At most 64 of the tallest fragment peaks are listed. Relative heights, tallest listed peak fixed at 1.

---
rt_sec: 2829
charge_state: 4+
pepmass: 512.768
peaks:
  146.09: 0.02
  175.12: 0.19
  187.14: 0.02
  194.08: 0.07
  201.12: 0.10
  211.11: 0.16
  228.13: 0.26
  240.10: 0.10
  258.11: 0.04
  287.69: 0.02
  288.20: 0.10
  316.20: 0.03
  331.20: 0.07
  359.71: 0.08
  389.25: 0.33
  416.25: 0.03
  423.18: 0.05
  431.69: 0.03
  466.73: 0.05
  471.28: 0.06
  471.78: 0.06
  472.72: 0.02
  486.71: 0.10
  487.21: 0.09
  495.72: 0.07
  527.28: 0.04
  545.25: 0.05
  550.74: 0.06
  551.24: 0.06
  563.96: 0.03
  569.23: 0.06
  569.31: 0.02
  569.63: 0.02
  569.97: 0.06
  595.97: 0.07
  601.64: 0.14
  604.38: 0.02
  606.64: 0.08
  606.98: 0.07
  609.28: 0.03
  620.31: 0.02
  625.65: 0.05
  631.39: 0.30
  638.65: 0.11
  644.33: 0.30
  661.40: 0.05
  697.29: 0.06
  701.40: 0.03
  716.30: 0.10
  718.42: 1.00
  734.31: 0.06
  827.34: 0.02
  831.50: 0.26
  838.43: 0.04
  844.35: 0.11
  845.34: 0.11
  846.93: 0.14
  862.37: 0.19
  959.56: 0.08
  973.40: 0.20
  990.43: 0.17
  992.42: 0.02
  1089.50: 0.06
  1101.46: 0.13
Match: VQQGERDFEQISK(gg)TIR (99%)
Monoisotopic mass: 2047.0447 Da | Matched intensity: 53% | Species: Mus musculus | Measured neutral mass: 2047.043 Da
Peak identities: y1 +R at 175.12, y2 +I at 288.20, y3 +T at 389.25, y4 +K(gg) at 631.39, y4++ at 316.20, y5 +S at 718.42, y5++ at 359.71, y6 +I at 831.50, y6++ at 416.25, y7 +Q at 959.56, y13++ at 846.93, b2 +VQ at 228.13, b9 at 1089.50, b9++ at 545.25, b10++ +Q at 609.28, y5-NH3 at 701.40, y7-H2O++ at 471.28, y13-NH3++ at 838.43, b2-NH3 at 211.11, int. IS at 201.12, int. EQ-H2O at 240.10, int. EQ at 258.11, y7-H2O++ 13C at 471.78

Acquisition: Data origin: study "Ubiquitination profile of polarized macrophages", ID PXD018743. The sample material stems from Mus musculus. Experimental condition: material: macrophages; treatment: lipopolysaccharide; extract: K-ε-GG ubiquitin remnant peptide enrichment. Peptides were generated by digestion with trypsin. Mass spectrometer: Q Exactive. Fragmentation method: HCD.